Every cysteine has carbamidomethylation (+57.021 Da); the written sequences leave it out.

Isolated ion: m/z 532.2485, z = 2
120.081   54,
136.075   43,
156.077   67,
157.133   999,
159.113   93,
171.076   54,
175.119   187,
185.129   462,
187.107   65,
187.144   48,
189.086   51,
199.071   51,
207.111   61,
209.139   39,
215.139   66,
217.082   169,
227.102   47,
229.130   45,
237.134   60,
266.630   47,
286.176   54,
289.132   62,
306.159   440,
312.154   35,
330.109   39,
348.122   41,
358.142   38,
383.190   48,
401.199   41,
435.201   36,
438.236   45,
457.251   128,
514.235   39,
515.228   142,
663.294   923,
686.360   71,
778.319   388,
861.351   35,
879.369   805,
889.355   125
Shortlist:
* ALTDMPQ[Deamidated]MR, 99%
Formula: C43H74N12O15S2
Explained intensity: 84%
Backbone bonds with an ion: 7 of 8
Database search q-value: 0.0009
Organism: Homo sapiens
Observed mass: 1062.482 Da
Order not shown by the fragments: A1-L2
Explained peaks: 157.13 -> a2 | 175.12 -> y1 | 185.13 -> b2 | 187.14 -> internal-LT-CO | 189.09 -> internal-TD-CO | 199.07 -> internal-TD-H2O | 215.14 -> internal-LT | 217.08 -> internal-TD | 227.10 -> internal-PQ[Deamidated] | 266.63 -> y4(2+) | 286.18 -> b3 | 289.13 -> y2-NH3 | 306.16 -> y2 | 330.11 -> internal-TDM-H2O | 348.12 -> internal-TDM | 358.14 -> internal-MPQ[Deamidated] | 383.19 -> b4-H2O | 401.20 -> b4 | 435.20 -> y3 | 514.24 -> b5-H2O | 515.23 -> y4-NH3 | 663.29 -> y5 | 778.32 -> y6 | 861.35 -> y7-H2O | 879.37 -> y7

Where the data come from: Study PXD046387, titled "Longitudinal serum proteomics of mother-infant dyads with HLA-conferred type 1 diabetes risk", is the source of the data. The sample analysed here came from Homo sapiens. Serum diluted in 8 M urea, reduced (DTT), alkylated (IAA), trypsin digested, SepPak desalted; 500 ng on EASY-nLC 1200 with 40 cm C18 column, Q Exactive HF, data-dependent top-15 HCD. Recorded for this sample: material: cord blood serum; clinical group: HLA-conferred type 1 diabetes risk; time: birth. Enzyme used for proteolysis: trypsin. The instrument was Q Exactive HF, and the fragmentation method was HCD.